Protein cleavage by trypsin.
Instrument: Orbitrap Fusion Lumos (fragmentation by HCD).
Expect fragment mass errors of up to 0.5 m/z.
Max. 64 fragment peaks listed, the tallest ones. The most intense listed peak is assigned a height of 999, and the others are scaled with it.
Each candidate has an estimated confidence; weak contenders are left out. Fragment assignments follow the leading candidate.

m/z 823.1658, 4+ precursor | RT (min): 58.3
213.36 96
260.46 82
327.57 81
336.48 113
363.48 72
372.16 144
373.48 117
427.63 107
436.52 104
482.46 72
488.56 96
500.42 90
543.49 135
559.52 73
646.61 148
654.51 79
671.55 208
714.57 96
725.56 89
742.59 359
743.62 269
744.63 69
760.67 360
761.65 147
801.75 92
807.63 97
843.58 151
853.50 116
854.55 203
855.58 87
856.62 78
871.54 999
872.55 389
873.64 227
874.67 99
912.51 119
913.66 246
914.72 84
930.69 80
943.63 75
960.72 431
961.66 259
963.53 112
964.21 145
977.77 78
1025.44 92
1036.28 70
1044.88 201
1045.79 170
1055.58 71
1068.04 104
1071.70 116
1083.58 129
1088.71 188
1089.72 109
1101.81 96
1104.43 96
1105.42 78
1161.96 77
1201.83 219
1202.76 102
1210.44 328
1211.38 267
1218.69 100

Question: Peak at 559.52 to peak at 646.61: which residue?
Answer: Observed difference: 87.09. Matching residue: serine (S). Residue mass: 87.03.

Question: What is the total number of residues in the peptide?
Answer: 30 residues long.

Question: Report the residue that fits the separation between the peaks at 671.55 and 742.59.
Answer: The two peaks differ by 71.04; this matches alanine (A), residue mass 71.04.

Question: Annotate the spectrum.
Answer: [(260.46, "y2"), (373.48, "y3"), (488.56, "y4"), (559.52, "y5"), (646.61, "y6"), (760.67, "y7"), (960.72, "y9"), (1088.71, "y10"), (1201.83, "y11"), (1025.44, "y19++"), (1104.43, "y21++"), (1161.96, "y22++"), (1210.44, "y23++"), (543.49, "b4"), (671.55, "b5"), (336.48, "b5++"), (742.59, "b6"), (871.54, "b7"), (436.52, "b7++"), (1083.58, "b9"), (963.53, "b18++"), (1101.81, "b20++"), (943.63, "y9-NH3"), (1071.70, "y10-NH3"), (654.51, "b5-NH3"), (725.56, "b6-NH3"), (853.50, "b7-H2O"), (854.55, "b7-NH3"), (1036.28, "b19-H2O++"), (714.57, "a6"), (843.58, "a7"), (1055.58, "a9"), (761.65, "y7 13C"), (855.58, "b7-NH3 13C"), (872.55, "b7 13C"), (961.66, "y9 13C"), (1089.72, "y10 13C"), (1202.76, "y11 13C")]

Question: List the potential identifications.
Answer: QREEQAEPDGTEVADKAAYLQSLNSADLLK
Match confidence: high, 90%
Alternative assignments: none close

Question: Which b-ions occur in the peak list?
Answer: b4, b5, b6, b7, b9, b18 and b20.